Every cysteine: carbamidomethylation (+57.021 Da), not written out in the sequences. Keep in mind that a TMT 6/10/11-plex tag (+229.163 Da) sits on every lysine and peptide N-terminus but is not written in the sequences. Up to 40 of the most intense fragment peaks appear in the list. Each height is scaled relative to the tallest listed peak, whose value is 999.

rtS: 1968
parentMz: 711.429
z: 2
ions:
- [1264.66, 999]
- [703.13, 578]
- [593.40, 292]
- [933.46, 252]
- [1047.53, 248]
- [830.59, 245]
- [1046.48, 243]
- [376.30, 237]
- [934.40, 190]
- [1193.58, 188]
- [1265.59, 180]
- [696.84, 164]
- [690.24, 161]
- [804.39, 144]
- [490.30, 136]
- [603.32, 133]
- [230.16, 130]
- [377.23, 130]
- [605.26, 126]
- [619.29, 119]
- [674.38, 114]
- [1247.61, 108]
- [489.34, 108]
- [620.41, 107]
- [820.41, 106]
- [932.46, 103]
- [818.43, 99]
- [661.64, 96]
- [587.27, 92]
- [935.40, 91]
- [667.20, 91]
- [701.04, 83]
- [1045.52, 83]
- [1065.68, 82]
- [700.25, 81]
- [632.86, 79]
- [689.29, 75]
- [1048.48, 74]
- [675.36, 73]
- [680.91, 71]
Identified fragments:
376.30 y1 +K
489.34 y2 +L
674.38 y4 +NA
932.46 y6 +EE
1045.52 y7 +I
377.23 b1 +F
490.30 b2 +I
619.29 b3 +E
933.46 b6 +ENA
1046.48 b7 +L
934.40 b6 isotope
Ranked matches:
1. FIEENALK (prob. 99%)
Modified residues: only the fixed ones
Calculated monoisotopic mass: 1420.8332 Da
Share of listed intensity explained: 26%
Bond coverage: 6 of 7
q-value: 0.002
Protein: DNA gyrase subunit B (gyrB, P0AES7)
Protein's organism: Escherichia coli
Peptide ends: one end was not made by the enzyme
Residues whose order the peaks leave open: N5-A6

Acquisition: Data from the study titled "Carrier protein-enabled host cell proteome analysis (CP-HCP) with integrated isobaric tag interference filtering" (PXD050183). The material is from Escherichia coli. Experimental condition: strain: DH5-alpha; material: cell lysate digest; medium: LB broth. Protein digestion was performed with trypsin. Acquisition details: instrument Orbitrap Fusion, fragmentation CID. Fragments were measured at unit resolution, so match them within 0.5 m/z.